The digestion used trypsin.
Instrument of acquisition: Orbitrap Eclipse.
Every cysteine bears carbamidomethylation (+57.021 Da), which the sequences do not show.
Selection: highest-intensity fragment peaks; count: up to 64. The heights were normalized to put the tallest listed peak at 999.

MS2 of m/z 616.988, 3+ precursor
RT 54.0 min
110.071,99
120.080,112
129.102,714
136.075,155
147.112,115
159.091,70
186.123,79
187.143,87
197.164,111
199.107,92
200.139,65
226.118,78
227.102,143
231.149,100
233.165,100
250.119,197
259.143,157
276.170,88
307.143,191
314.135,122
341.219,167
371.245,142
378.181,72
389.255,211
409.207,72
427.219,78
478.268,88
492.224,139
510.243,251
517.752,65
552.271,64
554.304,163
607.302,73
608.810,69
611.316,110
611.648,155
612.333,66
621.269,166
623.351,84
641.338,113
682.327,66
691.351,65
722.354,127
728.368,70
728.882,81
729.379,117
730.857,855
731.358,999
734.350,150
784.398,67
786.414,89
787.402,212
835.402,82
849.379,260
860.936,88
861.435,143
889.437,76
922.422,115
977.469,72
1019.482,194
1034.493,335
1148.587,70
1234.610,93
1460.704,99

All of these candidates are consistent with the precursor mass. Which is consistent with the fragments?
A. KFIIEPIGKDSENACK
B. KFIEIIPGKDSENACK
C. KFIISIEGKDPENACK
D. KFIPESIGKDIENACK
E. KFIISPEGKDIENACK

D, KFIPESIGKDIENACK. Matched fragment ions of the b and y series: 11 for A, 11 for B, 11 for C, 18 for D and 16 for E.

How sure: near certain, 99%
Fragment matches:
731.358  y13^2 M+1
730.857  y13^2
129.102  y1-H2O
1034.493  y9
849.379  y7
787.402  y14^2
389.255  b3
307.143  y2
621.269  y5
259.143  b2-NH3
611.648  parent-NH3^3 M+1
734.350  y6
861.435  y15^2 M+1
227.102  internal PE
371.245  b3-H2O
492.224  y4
314.135  internal PES
147.112  y1
120.080  imm F
611.316  parent-NH3^3
1460.704  y13
1234.610  y11
199.107  internal PE-CO
276.170  b2
860.936  y15^2
186.123  b3-H2O^2
427.219  internal IPES
977.469  y8
378.181  y3
612.333  internal PESIGK
682.327  y12^2
517.752  y9^2